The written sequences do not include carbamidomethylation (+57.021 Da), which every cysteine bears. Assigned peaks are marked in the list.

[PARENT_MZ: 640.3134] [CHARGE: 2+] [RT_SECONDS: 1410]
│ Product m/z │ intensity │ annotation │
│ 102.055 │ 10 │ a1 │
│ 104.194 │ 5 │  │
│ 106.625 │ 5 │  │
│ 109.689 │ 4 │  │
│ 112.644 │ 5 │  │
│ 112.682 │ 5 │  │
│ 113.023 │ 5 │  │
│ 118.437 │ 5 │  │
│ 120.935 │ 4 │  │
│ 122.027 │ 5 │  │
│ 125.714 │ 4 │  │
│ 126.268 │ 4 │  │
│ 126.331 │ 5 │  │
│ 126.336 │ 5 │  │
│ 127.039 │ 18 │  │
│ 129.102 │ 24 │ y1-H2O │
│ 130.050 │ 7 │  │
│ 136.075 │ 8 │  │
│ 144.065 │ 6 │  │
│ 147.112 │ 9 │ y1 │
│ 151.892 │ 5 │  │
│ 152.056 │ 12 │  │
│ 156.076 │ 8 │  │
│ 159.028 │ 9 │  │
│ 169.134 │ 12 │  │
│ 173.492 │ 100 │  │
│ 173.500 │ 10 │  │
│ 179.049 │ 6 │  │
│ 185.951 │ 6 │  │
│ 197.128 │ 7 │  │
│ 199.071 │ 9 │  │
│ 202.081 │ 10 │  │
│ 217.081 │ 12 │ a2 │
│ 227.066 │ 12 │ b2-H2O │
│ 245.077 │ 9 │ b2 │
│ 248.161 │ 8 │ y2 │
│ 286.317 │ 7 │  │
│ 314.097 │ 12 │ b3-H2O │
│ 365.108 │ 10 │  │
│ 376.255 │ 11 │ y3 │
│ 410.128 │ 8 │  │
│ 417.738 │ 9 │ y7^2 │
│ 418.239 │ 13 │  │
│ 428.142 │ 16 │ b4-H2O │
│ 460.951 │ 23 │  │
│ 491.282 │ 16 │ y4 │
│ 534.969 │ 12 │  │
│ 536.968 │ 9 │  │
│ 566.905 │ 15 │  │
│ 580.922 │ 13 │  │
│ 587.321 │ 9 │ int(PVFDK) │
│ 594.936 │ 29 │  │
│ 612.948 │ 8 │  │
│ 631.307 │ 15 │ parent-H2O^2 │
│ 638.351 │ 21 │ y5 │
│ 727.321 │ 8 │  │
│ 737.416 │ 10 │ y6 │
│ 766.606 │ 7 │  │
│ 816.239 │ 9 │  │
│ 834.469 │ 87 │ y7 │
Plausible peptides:
1. EDSNPVFDKTK - very strong
Mods: none; Theoretical neutral mass: 1278.6092 Da; Intensity explained: 38%; Bonds covered: 8 of 10; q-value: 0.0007

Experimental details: enzyme=trypsin. MS instrument: Orbitrap Fusion | fragmentation: HCD.